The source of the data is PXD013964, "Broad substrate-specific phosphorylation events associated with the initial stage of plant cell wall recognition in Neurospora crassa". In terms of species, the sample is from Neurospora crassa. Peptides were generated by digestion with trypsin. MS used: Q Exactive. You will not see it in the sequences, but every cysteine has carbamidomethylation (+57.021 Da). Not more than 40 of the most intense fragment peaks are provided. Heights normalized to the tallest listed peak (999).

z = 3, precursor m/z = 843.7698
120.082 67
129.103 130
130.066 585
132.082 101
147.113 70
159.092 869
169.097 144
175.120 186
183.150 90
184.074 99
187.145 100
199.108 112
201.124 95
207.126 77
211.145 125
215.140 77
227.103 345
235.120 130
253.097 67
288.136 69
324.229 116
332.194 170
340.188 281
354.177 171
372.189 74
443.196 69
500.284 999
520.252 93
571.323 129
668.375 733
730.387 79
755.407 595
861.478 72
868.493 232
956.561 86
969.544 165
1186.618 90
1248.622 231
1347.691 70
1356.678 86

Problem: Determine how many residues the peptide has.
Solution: 24 residues in total.

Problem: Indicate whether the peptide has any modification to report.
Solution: No reportable modification.

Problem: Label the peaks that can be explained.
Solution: 147.113 y1+ +K; 332.194 y3+ +GQ; 500.284 y5+ +PA; 571.323 y6+ +A; 668.375 y7+ +P; 755.407 y8+ +S; 868.493 y9+ +L; 969.544 y10+ +T; 520.252 b5+; 730.387 b7+ +PI; 956.561 b9+ +LL; 1186.618 b11+ +DD; 129.103 y1-H2O+; 1356.678 b13-H2O+; 169.097 int(PA); 183.150 int(LP-CO); 187.145 int(TL-CO); 201.124 int(LS); 207.126 int(PH-CO); 211.145 int(LP); 215.140 int(TL); 235.120 int(PH); 288.136 int(TW); 324.229 int(PIL); 354.177 int(PAGQ); 159.092 W immonium

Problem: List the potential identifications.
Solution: GDLPHPILLDDSTWTLSPAPAGQK
Match probability: 99%

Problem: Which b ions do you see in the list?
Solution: b5, b7, b9 and b11.

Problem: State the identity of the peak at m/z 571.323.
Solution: That's y6+ at m/z 571.323, in other words the last 6 residues (APAGQK), charge 1+.